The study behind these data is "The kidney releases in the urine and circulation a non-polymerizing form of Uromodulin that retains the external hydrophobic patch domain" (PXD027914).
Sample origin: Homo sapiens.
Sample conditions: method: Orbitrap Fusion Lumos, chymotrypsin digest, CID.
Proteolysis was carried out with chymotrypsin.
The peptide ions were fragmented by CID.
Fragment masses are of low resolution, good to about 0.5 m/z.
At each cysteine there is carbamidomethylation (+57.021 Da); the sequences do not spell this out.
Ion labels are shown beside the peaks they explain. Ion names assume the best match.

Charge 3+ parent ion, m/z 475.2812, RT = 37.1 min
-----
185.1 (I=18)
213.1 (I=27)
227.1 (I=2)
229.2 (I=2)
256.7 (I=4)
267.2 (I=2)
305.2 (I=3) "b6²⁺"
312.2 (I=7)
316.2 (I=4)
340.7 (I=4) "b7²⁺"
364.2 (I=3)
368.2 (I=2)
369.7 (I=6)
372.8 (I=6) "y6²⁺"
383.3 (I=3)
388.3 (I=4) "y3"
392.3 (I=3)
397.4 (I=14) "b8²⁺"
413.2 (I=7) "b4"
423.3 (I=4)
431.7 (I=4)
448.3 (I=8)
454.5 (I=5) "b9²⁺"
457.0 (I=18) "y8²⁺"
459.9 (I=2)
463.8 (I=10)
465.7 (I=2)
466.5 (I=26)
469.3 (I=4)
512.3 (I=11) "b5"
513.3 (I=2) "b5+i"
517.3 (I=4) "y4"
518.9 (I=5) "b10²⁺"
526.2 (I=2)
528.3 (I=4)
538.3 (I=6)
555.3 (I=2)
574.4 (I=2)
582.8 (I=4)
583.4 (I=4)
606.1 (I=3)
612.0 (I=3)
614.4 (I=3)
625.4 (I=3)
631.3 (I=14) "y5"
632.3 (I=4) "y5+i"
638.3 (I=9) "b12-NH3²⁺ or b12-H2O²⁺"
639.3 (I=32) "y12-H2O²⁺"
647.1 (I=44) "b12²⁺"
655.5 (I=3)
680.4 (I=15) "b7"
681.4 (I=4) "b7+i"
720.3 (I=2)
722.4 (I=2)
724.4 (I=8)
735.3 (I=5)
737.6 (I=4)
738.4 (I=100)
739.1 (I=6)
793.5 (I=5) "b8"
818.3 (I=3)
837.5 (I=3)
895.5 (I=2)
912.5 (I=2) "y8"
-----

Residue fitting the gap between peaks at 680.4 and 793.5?
They sit 113.1 apart, and that matches leucine or isoleucine (L/I) (residue mass 113.1).

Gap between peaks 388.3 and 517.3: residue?
The gap comes to 129.0. The residue that fits is glutamate (E), residue mass 129.0.

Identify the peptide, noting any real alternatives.
KGQVVPALNEKQL, probability 0.99

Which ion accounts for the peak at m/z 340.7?
m/z 340.7 is due to b7²⁺, that is, the first 7 residues (KGQVVPA), charge 2+.

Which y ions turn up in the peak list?
y3, y4, y5, y6 and y8.